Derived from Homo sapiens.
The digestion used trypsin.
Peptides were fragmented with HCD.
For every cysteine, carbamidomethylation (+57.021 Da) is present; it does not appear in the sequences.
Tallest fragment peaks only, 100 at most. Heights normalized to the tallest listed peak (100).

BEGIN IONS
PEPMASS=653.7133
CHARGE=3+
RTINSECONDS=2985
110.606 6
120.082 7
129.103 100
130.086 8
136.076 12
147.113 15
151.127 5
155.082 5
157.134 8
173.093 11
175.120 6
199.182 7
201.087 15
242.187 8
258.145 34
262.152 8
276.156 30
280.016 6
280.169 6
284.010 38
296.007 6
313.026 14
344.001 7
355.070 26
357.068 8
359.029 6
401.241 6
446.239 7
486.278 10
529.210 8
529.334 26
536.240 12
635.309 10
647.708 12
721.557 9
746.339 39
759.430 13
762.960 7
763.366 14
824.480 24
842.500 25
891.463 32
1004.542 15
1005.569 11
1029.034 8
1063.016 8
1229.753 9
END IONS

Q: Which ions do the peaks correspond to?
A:
147.113 → y1 +K
276.156 → y2 +E
536.240 → y4 +ME
635.309 → y5 +V
763.366 → y6 +Q
891.463 → y7 +K
446.239 → y7^2
1004.542 → y8 +L
759.430 → y13^2
201.087 → b2 +EA
842.500 → b8
129.103 → y1-H2O
130.086 → y1-NH3
258.145 → y2-H2O
746.339 → y6-NH3
173.093 → a2
647.708 → precursor-H2O^3
242.187 → int(IK)
401.241 → int(SSLI)

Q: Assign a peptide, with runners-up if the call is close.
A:
1. EAIKSSLIILKQVMEEK, confident, 99%